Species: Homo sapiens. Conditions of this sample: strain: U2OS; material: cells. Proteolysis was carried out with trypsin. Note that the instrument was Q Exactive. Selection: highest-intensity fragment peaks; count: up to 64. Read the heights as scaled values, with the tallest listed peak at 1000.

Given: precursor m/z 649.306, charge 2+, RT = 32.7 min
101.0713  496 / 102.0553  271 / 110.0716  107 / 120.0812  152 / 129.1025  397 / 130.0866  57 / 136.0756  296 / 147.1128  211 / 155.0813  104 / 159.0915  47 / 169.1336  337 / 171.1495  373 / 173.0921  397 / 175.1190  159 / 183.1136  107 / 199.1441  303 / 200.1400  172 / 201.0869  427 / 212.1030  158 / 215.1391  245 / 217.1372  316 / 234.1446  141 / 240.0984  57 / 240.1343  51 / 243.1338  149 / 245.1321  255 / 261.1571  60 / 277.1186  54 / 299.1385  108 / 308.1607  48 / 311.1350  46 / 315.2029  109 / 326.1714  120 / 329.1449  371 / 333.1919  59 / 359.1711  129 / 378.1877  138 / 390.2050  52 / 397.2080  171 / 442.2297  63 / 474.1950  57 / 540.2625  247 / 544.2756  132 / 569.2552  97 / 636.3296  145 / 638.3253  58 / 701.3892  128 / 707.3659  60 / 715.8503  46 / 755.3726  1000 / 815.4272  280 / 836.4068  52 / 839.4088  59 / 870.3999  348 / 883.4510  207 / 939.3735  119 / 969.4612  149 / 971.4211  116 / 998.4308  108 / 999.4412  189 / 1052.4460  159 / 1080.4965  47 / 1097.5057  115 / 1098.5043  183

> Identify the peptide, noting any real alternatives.
AEQVDPNFYSK, probability 99%

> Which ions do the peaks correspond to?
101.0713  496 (imm(Q)) / 102.0553  271 (imm(E)) / 110.0716  107 (unassigned) / 120.0812  152 (imm(F)) / 129.1025  397 (y1-H2O) / 130.0866  57 (y1-NH3) / 136.0756  296 (imm(Y)) / 147.1128  211 (y1) / 155.0813  104 (unassigned) / 159.0915  47 (unassigned) / 169.1336  337 (unassigned) / 171.1495  373 (unassigned) / 173.0921  397 (a2) / 175.1190  159 (unassigned) / 183.1136  107 (unassigned) / 199.1441  303 (unassigned) / 200.1400  172 (unassigned) / 201.0869  427 (b2) / 212.1030  158 (unassigned) / 215.1391  245 (unassigned) / 217.1372  316 (unassigned) / 234.1446  141 (y2) / 240.0984  57 (unassigned) / 240.1343  51 (unassigned) / 243.1338  149 (unassigned) / 245.1321  255 (unassigned) / 261.1571  60 (unassigned) / 277.1186  54 (unassigned) / 299.1385  108 (unassigned) / 308.1607  48 (unassigned) / 311.1350  46 (b3-H2O) / 315.2029  109 (unassigned) / 326.1714  120 (unassigned) / 329.1449  371 (b3) / 333.1919  59 (unassigned) / 359.1711  129 (int. PNF) / 378.1877  138 (y6++) / 390.2050  52 (unassigned) / 397.2080  171 (y3) / 442.2297  63 (unassigned) / 474.1950  57 (int. DPNF) / 540.2625  247 (y9-H2O++) / 544.2756  132 (y4) / 569.2552  97 (unassigned) / 636.3296  145 (unassigned) / 638.3253  58 (unassigned) / 701.3892  128 (unassigned) / 707.3659  60 (unassigned) / 715.8503  46 (unassigned) / 755.3726  1000 (y6) / 815.4272  280 (unassigned) / 836.4068  52 (unassigned) / 839.4088  59 (unassigned) / 870.3999  348 (y7) / 883.4510  207 (unassigned) / 939.3735  119 (unassigned) / 969.4612  149 (y8) / 971.4211  116 (unassigned) / 998.4308  108 (unassigned) / 999.4412  189 (unassigned) / 1052.4460  159 (unassigned) / 1080.4965  47 (y9-NH3) / 1097.5057  115 (unassigned) / 1098.5043  183 (unassigned)

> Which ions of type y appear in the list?
y1, y2, y3, y4, y6, y7 and y8.

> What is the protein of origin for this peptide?
Regulator of microtubule dynamics protein 1 (RMDN1, Q96DB5), residues 251 to 261.